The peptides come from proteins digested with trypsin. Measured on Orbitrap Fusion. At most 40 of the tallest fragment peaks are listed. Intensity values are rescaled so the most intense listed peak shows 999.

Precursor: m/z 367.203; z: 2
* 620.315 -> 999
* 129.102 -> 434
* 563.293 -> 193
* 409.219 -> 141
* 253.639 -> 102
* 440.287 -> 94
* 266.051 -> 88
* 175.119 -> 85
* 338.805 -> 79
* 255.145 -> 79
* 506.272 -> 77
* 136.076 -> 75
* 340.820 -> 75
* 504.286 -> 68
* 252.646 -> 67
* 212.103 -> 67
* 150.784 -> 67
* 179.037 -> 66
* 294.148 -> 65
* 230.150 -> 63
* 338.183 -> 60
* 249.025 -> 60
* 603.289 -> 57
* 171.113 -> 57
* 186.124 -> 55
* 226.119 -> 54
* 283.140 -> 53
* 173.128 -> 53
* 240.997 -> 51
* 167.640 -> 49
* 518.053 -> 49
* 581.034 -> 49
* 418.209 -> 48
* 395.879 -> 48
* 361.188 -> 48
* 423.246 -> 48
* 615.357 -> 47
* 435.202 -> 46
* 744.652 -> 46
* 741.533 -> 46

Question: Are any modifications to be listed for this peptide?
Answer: No modification to report.

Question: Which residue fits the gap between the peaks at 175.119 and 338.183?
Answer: The gap equals 163.064 and corresponds to tyrosine (Y), which has a residue mass of 163.063.

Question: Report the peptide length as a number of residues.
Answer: Residues: 7.

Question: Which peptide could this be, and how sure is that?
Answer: IGGPAYR - 0.99

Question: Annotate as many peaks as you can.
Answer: {"175.119": "y1", "338.183": "y2", "409.219": "y3", "506.272": "y4", "253.639": "y4(2+)", "563.293": "y5", "620.315": "y6", "171.113": "b2", "603.289": "y6-NH3", "212.103": "int. GGP", "226.119": "int. GPA", "283.140": "int. GGPA", "136.076": "Y immonium"}

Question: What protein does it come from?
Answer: phosphoribosylformylglycinamidine synthase (CHLRE_08g364800v5, A8J3Y6), residues 533 to 539.

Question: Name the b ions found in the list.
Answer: b2.